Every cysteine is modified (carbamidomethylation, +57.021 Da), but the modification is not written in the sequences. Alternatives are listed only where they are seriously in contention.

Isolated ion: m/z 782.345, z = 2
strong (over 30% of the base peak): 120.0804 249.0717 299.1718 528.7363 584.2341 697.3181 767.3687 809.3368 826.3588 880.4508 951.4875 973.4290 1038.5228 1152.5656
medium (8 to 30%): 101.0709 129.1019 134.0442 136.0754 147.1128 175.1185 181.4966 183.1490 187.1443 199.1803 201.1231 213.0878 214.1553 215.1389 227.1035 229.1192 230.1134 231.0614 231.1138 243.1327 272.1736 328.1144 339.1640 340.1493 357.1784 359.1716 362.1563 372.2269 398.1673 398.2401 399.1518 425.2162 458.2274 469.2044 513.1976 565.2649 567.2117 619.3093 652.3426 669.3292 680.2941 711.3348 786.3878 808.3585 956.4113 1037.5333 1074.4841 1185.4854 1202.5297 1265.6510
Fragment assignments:
134.04	y1 +D
249.07	y2 +D
362.16	y3 +I
213.09	b2 +DP
328.11	b3 +D
399.15	b4 +A
513.20	b5 +N
584.23	b6 +A
697.32	b7 +L
826.36	b8 +E
973.43	b9 +F
1074.48	b10 +T
1202.53	b11 +Q
231.06	y2-H2O
567.21	b6-NH3
680.29	b7-NH3
808.36	b8-H2O
809.34	b8-NH3
956.41	b9-NH3
201.12	ID-CO internal
215.14	LE-CO internal
229.12	ID internal
230.11	TQ internal
243.13	LE internal
299.17	NAL internal
357.18	QID internal
398.17	PDAN internal
458.23	TQID internal
469.20	PDANA internal
101.07	imm Q
120.08	imm F
Interpretation: DPDANALEFTQIDD
Confidence: very high, 99%
Elemental formula: C66H98N16O28; Theoretical neutral mass: 1562.6736 Da; Share of listed intensity explained: 57%; Bond coverage: 12 of 13; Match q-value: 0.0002; Source protein: VOC domain-containing protein (KIW84_040607, A0A9D4XAH5); Protein positions: 179-192; Precursor neutral mass: 1562.675 Da; Order not fixed by the main ion series: D1-P2

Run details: The sample comes from Lathyrus oleraceus. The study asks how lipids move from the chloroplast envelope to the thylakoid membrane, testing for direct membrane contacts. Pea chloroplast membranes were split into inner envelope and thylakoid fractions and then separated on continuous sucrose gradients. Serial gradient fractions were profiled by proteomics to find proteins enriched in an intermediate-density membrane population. Conditions of this sample: material: chloroplast membrane fraction; extract: sucrose gradient membrane fraction, in-gel tryptic digest. The protease here was trypsin. MS used: Orbitrap Eclipse.